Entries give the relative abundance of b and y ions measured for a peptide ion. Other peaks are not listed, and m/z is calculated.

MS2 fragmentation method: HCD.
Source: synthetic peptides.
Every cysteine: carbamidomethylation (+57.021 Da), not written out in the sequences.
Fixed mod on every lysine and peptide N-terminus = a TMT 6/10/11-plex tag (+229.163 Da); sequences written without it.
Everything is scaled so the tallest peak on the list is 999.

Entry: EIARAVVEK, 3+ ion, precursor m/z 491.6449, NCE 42
-----
* [350.221,350] <b4++>
* [359.213,450] <b1+>
* [376.276,999] <y1+>
* [385.740,70] <b5++>
* [435.274,110] <b6++>
* [472.297,559] <b2+>
* [484.808,80] <b7++>
* [501.319,90] <y7++>
* [505.318,899] <y2+>
* [543.334,330] <b3+>
* [549.329,150] <b8++>
* [557.861,220] <y8++>
* [604.387,689] <y3+>
* [703.455,200] <y4+>
* [774.492,200] <y5+>
* [869.541,30] <b6+>
-----

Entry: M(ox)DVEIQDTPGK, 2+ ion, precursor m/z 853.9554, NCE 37
-----
* [376.276,260] <y1+>
* [377.206,60] <b1+>
* [433.297,90] <y2+>
* [492.233,120] <b2+>
* [530.350,999] <y3+>
* [591.301,30] <b3+>
* [631.398,589] <y4+>
* [720.344,90] <b4+>
* [746.425,110] <y5+>
* [833.428,30] <b5+>
* [874.483,100] <y6+>
* [961.486,10] <b6+>
* [987.567,60] <y7+>
* [1076.513,30] <b7+>
* [1116.610,40] <y8+>
* [1215.678,40] <y9+>
* [1330.705,20] <y10+>
-----

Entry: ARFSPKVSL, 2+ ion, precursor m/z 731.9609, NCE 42
-----
* [219.134,114] <y2+>
* [301.207,636] <b1+>
* [457.308,749] <b2+>
* [573.363,999] <b6++>
* [581.861,114] <y8++>
* [604.377,159] <b3+>
* [622.898,352] <b7++>
* [666.414,261] <b8++>
* [691.409,250] <b4+>
* [772.513,772] <y5+>
* [788.462,363] <b5+>
* [859.545,193] <y6+>
* [1006.613,227] <y7+>
-----

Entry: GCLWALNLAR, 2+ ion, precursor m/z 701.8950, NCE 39
-----
* [175.119,999] <y1+>
* [246.156,110] <y2+>
* [287.192,210] <b1+>
* [359.240,120] <y3+>
* [447.222,410] <b2+>
* [560.306,579] <b3+>
* [586.367,70] <y5+>
* [657.404,240] <y6+>
* [746.386,480] <b4+>
* [817.423,949] <b5+>
* [843.484,340] <y7+>
* [930.507,400] <b6+>
* [956.568,160] <y8+>
* [1044.550,529] <b7+>
* [1116.598,110] <y9+>
* [1228.671,130] <b9+>
-----